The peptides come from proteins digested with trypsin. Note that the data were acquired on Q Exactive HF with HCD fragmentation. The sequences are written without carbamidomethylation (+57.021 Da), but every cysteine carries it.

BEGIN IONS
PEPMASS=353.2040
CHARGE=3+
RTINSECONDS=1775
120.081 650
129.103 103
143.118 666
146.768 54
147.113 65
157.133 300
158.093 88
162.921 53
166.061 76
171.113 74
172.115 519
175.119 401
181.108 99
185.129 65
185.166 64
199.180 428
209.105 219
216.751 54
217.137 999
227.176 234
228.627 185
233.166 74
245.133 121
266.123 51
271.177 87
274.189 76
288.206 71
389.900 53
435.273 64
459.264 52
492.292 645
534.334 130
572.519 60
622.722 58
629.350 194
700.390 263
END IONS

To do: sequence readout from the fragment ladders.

Precursor (3+) at m/z 353.2040: neutral mass 1056.590 Da.

y ions: C-terminus first, starting mass water plus a proton (19.018):
y1 175.119: +156.101 = R
y2 288.206: +113.087 = L/I
y3 435.273: +147.067 = F
y4 492.292: +57.019 = G
y5 629.350: +137.058 = H
y6 700.390: +71.040 = A
The whole peptide (MH+) lies 357.21 above the last y ion, matching an unassigned stretch

Together the steps give <gap 357.21>AHGFLR, with each open stretch written as its mass. Mass does not tell L from I, so L stands for either.

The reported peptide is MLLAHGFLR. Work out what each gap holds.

The gap of 357.21 is MLL, calculated 357.209.
Whole peptide: calculated 1056.590 Da, measured 1056.590.

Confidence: 0.99
Fragment matches:
immonium F: 120.08
internal LA-CO: 157.13
y_1-NH3: 158.09
y_1: 175.12
internal AH-CO: 181.11
internal LA: 185.13
internal LL-CO: 199.18
internal AH: 209.11
a_2: 217.14
internal LL: 227.18
b_2: 245.13
internal AHG: 266.12
y_2-NH3: 271.18
y_2: 288.21
y_3: 435.27
y_4: 492.29
y_5: 629.35
y_6: 700.39